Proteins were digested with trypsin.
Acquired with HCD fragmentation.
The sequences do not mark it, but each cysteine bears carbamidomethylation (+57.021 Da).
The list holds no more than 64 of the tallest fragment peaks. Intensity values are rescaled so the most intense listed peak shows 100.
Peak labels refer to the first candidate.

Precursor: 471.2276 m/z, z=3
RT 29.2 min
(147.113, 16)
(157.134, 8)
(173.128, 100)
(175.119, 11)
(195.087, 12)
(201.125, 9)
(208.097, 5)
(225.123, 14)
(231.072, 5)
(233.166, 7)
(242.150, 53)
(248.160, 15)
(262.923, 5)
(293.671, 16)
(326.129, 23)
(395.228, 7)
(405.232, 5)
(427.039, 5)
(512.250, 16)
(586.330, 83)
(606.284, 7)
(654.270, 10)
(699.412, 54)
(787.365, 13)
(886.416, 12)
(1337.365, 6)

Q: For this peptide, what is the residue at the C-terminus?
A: K, that is, lysine.

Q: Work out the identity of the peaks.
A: 147.113 = y1 +K | 248.160 = y2 +T | 395.228 = y3 +F | 787.365 = y6 +NDY | 886.416 = y7 +V | 512.250 = y8++ +H | 606.284 = y10++ +MG | 201.125 = b2 +SI | 173.128 = a2 | 326.129 = internal MGH

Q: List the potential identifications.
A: SIMGHVNDYFTK
Probability: 0.99
Close rivals: none close